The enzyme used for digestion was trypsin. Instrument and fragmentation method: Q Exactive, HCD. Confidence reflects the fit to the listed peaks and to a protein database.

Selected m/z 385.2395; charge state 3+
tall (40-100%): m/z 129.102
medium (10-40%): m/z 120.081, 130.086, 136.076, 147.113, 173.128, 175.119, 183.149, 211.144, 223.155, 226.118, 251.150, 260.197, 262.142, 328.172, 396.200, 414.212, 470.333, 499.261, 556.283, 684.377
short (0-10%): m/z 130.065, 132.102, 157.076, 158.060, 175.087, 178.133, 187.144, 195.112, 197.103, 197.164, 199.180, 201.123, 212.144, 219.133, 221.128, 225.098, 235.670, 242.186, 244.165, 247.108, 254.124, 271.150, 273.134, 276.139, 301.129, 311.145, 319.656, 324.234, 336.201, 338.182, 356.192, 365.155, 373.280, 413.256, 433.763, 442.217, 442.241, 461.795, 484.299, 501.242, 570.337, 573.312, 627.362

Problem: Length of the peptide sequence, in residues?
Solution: 11 amino acid residues.

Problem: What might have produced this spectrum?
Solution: GGGRIDKPLLK
Match confidence: almost certain, 99%
Next best: none

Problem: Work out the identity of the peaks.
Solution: 147.11 (y1), 260.20 (y2), 373.28 (y3), 187.14 (y3^2), 470.33 (y4), 235.67 (y4^2), 328.17 (b4), 556.28 (b6), 684.38 (b7), 129.10 (y1-H2O), 130.09 (y1-NH3), 242.19 (y2-H2O), 311.15 (b4-NH3), 271.15 (int. GGR), 442.24 (int. GRID)

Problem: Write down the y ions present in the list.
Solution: y1, y2, y3 and y4.

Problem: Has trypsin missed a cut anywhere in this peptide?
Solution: Count: 1. Location: after R4.

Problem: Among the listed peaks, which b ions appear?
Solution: b4, b6 and b7.

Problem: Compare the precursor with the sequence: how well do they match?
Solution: Error in ppm: -1.1 (calculated m/z 385.2399).